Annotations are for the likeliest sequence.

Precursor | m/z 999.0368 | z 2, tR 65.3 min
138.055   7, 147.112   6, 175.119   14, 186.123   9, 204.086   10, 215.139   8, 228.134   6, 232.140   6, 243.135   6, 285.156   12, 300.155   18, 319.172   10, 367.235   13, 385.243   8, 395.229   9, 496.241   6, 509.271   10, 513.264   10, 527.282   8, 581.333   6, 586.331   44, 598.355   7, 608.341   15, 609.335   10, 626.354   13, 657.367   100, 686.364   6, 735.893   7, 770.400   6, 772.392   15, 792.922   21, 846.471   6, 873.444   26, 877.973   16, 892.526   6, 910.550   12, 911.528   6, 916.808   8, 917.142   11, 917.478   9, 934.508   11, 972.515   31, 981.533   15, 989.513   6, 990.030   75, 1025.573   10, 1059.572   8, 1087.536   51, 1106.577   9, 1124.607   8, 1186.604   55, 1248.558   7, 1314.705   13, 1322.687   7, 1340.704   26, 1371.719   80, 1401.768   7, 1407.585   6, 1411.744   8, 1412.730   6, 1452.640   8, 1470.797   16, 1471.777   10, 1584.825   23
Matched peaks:
175.12	y1 +R
232.14	y2 +G
319.17	y3 +S
586.33	y6 +PGL
657.37	y7 +A
772.39	y8 +D
873.44	y9 +T
972.52	y10 +V
1087.54	y11 +D
1186.60	y12 +V
1314.71	y13 +K
1371.72	y14 +G
686.36	y14²⁺
1470.80	y15 +V
735.89	y15²⁺
1584.83	y16 +N
792.92	y16²⁺
877.97	y18²⁺ +GI
934.51	y19²⁺ +L
243.14	b2 +EL
300.16	b3 +G
527.28	b5 +IN
626.35	b6 +V
1025.57	b10
1340.70	b13 +VTD
1411.74	b14 +A
395.23	b4-H2O
509.27	b5-H2O
608.34	b6-H2O
892.53	b9-H2O
1322.69	b13-H2O
215.14	a2
598.36	a6
990.03	prec-H2O²⁺
186.12	GK internal
228.13	IN internal
285.16	GIN internal
Candidates, best first:
- ELGINVGKVDVTDAPGLSGR	very high, 99%
Modifications: none | Elemental formula: C85H145N25O30 | Protein: Thioredoxin domain-containing protein (100122126, A0A7M7G729) | Protein positions: 72-91 | Species: Nasonia vitripennis

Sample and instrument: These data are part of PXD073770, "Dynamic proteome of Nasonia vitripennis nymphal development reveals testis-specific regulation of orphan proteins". In terms of species, the sample is from Nasonia vitripennis. Proteomic profiling of heads, legs and testes of Nasonia vitripennis males across four successive pupal stages (white, red-eyed white, bicolor, black nymph), with a focus on testis differentiation. Each tissue and stage was sampled as three independent pools of 64 wasps. Digested with trypsin. Instrument = Q Exactive HF.